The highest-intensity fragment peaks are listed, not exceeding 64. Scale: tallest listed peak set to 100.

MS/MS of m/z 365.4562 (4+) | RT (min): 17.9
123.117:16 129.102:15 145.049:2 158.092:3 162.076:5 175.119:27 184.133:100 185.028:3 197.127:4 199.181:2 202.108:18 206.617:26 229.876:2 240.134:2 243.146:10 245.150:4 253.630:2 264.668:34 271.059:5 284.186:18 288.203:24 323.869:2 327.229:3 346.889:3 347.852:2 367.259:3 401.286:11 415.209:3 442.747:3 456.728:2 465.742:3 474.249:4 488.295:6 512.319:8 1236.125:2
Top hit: KEGGSVRDTQLIR (probable)
Mods: none
Elemental formula: C60H107N21O21
Theoretical neutral mass: 1457.7950 Da
Error: +0.4 ppm
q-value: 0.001
Protein match: Thermosome subunit (PFDSM3638_09940, A0A5C0XS07)
Position in protein: 205-217
Interpreted peaks:
m/z 175.119: y1
m/z 288.203: y2
m/z 401.286: y3
m/z 512.319: y4-NH3
m/z 158.092: y1-NH3
m/z 442.747: y7-NH3^2
m/z 415.209: b8^2
m/z 456.728: b9-H2O^2
m/z 240.134: b2-H2O

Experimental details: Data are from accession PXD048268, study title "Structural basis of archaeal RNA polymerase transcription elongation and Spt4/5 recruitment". The sample was prepared from Pyrococcus furiosus. Digestion enzyme: trypsin. The instrument used was Q Exactive HF.